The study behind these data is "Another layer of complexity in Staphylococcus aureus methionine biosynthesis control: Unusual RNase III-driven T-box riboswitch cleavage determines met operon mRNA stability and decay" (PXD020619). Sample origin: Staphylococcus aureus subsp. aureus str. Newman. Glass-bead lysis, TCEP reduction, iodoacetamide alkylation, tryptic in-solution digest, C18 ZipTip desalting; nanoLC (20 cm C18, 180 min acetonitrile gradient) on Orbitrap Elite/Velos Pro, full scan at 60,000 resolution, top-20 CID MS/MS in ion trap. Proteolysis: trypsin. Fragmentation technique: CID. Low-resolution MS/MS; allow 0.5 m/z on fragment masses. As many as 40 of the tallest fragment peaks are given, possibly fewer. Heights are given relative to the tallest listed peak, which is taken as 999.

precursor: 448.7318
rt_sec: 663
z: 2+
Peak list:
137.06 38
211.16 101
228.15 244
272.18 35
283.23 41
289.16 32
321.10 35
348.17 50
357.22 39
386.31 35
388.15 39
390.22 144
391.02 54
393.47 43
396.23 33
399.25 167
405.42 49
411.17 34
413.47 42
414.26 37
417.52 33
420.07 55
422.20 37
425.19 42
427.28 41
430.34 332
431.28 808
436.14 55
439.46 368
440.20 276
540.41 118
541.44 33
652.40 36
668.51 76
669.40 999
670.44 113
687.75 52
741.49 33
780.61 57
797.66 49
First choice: VQEEQQK[+8.0142]
Estimated confidence: secure
Other possibilities: none
Modifications: a heavy SILAC label on K7
Elemental formula: C30[13C]6H61N9[15N]2O15
Share of listed intensity explained: 50%
Bond coverage: 5 of 6
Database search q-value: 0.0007
Species: Staphylococcus aureus
Measured neutral mass: 895.449 Da
Residues whose order the peaks leave open: Q6-K7
Interpreted peaks:
283.23 y2+
411.17 y3+
540.41 y4+
669.40 y5+
399.25 y6++
228.15 b2+
357.22 b3+
652.40 y5-NH3+
390.22 y6-H2O++
211.16 b2-NH3+
439.46 prec-H2O++
541.44 y4+ isotope
670.44 y5+ isotope